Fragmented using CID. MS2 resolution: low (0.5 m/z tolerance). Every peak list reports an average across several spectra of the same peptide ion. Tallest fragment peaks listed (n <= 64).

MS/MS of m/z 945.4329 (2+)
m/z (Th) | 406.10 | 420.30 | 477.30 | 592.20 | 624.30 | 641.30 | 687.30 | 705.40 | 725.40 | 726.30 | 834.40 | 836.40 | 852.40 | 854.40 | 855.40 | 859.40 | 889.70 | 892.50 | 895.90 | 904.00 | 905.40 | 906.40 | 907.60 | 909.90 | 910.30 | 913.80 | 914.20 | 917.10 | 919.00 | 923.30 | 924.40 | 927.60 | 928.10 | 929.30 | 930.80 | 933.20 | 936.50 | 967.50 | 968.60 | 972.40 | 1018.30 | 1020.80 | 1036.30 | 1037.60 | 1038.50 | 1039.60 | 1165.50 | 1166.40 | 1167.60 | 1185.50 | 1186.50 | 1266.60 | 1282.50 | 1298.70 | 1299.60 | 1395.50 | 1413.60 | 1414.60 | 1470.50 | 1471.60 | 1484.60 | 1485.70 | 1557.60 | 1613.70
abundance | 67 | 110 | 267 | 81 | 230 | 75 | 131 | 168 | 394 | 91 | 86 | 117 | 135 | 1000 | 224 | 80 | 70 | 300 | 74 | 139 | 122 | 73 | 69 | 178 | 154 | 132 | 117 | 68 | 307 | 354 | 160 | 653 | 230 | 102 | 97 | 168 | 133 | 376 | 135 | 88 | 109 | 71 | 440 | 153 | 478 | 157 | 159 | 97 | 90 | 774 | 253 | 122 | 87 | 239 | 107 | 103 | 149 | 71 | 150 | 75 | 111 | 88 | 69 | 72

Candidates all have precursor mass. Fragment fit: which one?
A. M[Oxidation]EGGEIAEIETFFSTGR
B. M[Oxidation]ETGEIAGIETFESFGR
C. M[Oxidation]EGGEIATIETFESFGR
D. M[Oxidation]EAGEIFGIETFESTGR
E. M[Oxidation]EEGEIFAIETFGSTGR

M[Oxidation]EEGEIFAIETFGSTGR, candidate E. b and y ions matched: 5 for A, 2 for B, 3 for C, 6 for D and 22 for E.

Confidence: almost certain, 99%
Peak assignments: 420.30 y4; 477.30 y5; 624.30 y6; 725.40 y7; 854.40 y8; 967.50 y9; 1038.50 y10; 1185.50 y11; 1298.70 y12; 1484.60 y14; 1613.70 y15; 406.10 b3; 592.20 b5; 852.40 b7; 923.30 b8; 1036.30 b9; 1165.50 b10; 1266.60 b11; 1413.60 b12; 1470.50 b13; 1557.60 b14; 836.40 y8-H2O; 687.30 b6-H2O; 834.40 b7-H2O; 905.40 b8-H2O; 705.40 b6 or y13-H2O²⁺; 936.50 p-H2O²⁺; 726.30 y7 isotope; 855.40 y8 isotope; 906.40 b8-H2O isotope; 924.40 b8 isotope; 968.60 y9 isotope; 1039.60 y10 isotope; 1166.40 b10 isotope; 1186.50 y11 isotope; 1299.60 y12 isotope; 1414.60 b12 isotope; 1471.60 b13 isotope; 1485.70 y14 isotope